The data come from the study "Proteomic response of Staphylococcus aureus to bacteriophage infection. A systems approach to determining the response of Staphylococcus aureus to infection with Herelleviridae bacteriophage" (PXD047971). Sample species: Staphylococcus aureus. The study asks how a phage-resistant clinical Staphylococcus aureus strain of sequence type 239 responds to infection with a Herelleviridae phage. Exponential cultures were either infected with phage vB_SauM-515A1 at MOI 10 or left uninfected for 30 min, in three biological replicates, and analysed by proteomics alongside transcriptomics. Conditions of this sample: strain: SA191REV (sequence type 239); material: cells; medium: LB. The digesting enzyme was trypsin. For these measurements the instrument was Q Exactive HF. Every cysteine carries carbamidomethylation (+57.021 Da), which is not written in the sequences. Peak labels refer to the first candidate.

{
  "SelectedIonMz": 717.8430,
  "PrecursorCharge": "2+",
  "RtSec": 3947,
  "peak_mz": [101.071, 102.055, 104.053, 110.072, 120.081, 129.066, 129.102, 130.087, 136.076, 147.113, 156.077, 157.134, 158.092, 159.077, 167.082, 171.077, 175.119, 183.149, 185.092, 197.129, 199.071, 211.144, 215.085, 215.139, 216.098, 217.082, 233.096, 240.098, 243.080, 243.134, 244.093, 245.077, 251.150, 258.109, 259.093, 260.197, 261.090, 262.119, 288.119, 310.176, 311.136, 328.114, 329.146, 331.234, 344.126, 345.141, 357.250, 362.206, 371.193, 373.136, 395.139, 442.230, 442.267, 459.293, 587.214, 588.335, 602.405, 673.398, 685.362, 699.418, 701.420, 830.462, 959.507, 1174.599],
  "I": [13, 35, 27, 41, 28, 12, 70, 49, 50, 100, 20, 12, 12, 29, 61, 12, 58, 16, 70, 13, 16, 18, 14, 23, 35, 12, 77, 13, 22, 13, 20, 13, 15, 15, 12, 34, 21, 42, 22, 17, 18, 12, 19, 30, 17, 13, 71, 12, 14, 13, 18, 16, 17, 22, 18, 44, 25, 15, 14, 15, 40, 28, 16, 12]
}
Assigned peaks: 147.113 y1 | 260.197 y2 | 331.234 y3 | 459.293 y4 | 588.335 y5 | 701.420 y6 | 830.462 y7 | 959.507 y8 | 1174.599 y10 | 261.090 b2 | 129.102 y1-H2O | 130.087 y1-NH3 | 442.267 y4-NH3 | 243.080 b2-H2O | 344.126 b3-H2O | 587.214 b5-H2O | 102.055 a1 | 233.096 a2 | 311.136 EQA-H2O internal | 329.146 EQA internal | 345.141 TNE internal | 371.193 IEQ internal | 373.136 NEE internal | 442.230 IEQA internal | 101.071 Q immonium | 104.053 M immonium
Possible peptides:
1) EMTNEEIEQAIK: 99%
Formula: C59H99N15O24S
Error: +0.4 ppm
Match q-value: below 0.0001
Order taken from the database: E1-M2, T3-N4